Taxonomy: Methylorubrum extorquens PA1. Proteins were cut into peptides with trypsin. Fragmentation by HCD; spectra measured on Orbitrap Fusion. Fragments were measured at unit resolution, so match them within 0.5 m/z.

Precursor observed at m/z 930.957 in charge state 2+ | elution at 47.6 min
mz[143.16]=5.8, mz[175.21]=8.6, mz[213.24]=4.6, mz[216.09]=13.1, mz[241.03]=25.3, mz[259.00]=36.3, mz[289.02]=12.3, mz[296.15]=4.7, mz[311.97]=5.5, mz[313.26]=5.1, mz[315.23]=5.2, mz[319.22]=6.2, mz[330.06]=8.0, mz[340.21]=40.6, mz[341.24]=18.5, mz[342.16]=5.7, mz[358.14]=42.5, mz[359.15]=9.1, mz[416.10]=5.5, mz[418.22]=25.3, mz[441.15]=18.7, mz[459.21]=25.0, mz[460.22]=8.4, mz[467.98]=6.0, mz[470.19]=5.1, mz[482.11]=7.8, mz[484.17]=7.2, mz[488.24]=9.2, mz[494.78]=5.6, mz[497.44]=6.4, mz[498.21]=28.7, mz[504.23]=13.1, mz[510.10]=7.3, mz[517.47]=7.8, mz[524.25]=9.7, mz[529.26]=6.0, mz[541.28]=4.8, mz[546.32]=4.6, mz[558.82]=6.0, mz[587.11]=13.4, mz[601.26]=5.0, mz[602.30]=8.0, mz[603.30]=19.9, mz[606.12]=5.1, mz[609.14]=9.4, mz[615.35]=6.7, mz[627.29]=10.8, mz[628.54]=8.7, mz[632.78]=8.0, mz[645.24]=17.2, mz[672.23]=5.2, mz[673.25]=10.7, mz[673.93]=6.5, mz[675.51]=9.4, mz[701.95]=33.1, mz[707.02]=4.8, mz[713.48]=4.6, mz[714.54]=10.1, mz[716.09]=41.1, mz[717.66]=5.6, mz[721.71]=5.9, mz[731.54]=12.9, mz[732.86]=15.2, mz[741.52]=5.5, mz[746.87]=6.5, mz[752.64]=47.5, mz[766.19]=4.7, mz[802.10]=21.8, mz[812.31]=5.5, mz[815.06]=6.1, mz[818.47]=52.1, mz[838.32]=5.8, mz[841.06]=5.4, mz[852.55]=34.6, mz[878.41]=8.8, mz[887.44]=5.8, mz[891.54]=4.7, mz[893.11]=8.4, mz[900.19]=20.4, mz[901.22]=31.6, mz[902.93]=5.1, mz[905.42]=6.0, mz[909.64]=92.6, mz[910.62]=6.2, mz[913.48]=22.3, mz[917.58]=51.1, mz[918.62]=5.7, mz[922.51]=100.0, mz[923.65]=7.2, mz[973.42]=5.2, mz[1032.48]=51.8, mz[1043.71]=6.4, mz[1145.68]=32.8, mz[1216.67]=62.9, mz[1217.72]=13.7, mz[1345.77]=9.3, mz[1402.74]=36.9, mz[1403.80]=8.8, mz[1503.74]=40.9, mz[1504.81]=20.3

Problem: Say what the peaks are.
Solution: 175.21 y1 +R, 289.02 y3 +GG, 418.22 y4 +E, 546.32 y5 +K, 603.30 y6 +G, 731.54 y7 +Q, 818.47 y8 +S, 917.58 y9 +V, 1032.48 y10 +D, 1145.68 y11 +L, 1216.67 y12 +A, 609.14 y12++, 1345.77 y13 +E, 673.25 y13++, 1402.74 y14 +G, 701.95 y14++, 1503.74 y15 +T, 752.64 y15++, 802.10 y16++ +V, 852.55 y17++ +T, 259.00 b2 +[+43.0058]-NT, 358.14 b3 +V, 459.21 b4 +T, 645.24 b6 +GE, 529.26 y5-NH3, 241.03 b2-H2O, 340.21 b3-H2O, 441.15 b4-H2O, 498.21 b5-H2O, 627.29 b6-H2O, 812.31 b8-NH3, 330.06 a3, 488.24 a5, 359.15 b3 iso1, 460.22 b4 iso1, 918.62 y9 iso1, 1217.72 y12 iso1, 1403.80 y14 iso1, 1504.81 y15 iso1

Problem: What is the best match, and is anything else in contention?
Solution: [+43.0058]-NTVTGEALDVSQGKEGGR (confidence 0.85) / anything else (confidence 0.15)

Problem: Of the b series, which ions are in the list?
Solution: b2, b3, b4 and b6.

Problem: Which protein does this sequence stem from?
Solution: Cytochrome c-L (mxaG, A0A2N9AKP1), residues 47 to 64 (shared; other genes: 2).

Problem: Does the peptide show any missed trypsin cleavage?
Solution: Yes: after K14 (1 in all).

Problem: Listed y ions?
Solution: y1, y3, y4, y5, y6, y7, y8, y9, y10, y11, y12, y13, y14, y15, y16 and y17.